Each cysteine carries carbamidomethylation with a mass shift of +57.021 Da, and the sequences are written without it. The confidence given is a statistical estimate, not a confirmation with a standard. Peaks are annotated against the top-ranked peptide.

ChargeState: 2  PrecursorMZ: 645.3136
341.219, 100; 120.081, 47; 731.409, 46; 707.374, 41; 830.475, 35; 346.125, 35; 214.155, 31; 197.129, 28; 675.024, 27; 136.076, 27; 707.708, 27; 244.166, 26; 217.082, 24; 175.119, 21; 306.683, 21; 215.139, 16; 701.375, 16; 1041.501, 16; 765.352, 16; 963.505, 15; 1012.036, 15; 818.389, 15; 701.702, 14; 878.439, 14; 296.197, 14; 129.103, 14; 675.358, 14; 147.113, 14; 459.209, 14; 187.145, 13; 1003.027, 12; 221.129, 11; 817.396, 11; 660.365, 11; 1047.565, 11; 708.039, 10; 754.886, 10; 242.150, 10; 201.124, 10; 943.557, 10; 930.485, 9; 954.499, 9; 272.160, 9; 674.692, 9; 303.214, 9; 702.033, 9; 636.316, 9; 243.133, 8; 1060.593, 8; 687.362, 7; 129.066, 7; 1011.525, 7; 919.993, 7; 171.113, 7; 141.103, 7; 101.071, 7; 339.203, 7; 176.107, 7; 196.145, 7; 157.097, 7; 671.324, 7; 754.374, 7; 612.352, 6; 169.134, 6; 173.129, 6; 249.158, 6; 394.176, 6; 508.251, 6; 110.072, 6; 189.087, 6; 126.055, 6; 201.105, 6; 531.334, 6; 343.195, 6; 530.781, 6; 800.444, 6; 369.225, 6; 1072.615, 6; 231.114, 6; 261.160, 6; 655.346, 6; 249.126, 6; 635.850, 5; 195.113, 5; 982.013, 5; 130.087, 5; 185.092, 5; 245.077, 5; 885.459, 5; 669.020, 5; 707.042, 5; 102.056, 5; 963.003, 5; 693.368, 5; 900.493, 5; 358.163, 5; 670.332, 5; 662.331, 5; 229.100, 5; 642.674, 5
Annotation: 175.119 [y1 +R]; 508.251 [y4 +AFD]; 636.316 [y5 +Q]; 765.352 [y6 +E]; 878.439 [y7 +L]; 1041.501 [y8 +Y]; 249.126 [b2 +FT]; 231.114 [b2-H2O]; 394.176 [b3-H2O]; 221.129 [a2]; 101.071 [Imm-Q]; 102.056 [Imm-E]; 120.081 [Imm-F]; 136.076 [Imm-Y]
Best hit: FTYLEQAFDR - highly likely
PTMs: none; Theoretical neutral mass: 1288.6088 Da; Precursor error: +3.0 ppm; Intensity explained: 16%; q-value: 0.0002; Taxon: Homo sapiens; Observed mass: 1288.613 Da

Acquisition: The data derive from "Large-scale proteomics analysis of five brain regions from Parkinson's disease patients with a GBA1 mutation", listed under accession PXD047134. Sample organism: Homo sapiens. Sample details: material: brain tissue; clinical group: idiopathic Parkinson's disease. enzyme=trypsin. Which instrument and fragmentation? Q Exactive HF and HCD.